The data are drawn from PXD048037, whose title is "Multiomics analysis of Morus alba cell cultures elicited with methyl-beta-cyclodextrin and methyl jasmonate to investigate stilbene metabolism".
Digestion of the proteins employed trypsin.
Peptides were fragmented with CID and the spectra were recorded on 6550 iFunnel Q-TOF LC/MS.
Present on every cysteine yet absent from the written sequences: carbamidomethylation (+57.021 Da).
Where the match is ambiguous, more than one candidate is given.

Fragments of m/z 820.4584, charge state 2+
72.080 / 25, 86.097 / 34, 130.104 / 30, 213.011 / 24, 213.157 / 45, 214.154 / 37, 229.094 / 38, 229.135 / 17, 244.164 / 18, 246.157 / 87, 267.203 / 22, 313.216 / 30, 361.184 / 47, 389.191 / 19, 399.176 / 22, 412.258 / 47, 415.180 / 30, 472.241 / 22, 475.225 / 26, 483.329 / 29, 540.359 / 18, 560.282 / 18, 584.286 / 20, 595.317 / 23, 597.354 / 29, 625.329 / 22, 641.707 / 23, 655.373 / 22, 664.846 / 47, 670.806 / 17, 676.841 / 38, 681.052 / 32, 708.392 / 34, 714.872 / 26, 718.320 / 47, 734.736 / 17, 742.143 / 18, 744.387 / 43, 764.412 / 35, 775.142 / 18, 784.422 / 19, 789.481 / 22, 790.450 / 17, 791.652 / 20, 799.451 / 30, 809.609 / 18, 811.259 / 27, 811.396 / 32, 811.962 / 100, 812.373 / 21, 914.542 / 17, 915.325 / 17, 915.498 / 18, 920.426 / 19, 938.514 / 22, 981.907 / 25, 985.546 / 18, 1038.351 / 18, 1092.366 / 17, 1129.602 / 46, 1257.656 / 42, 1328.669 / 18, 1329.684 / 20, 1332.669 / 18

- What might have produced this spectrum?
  {"IVVAGAGSAGIGVLNDAR": "99%"}

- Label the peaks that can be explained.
  246.157 [y2]; 361.184 [y3]; 475.225 [y4]; 744.387 [y7]; 985.546 [y10]; 1129.602 [y12]; 1257.656 [y14]; 1328.669 [y15]; 664.846 [y15 2+]; 213.157 [b2]; 655.373 [b8]; 708.392 [b9-H2O]; 811.962 [prec-NH3 2+]; 72.080 [imm V]; 86.097 [imm L/I]

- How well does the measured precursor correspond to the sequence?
  We calculate m/z 820.4599, so the error is -1.9 ppm.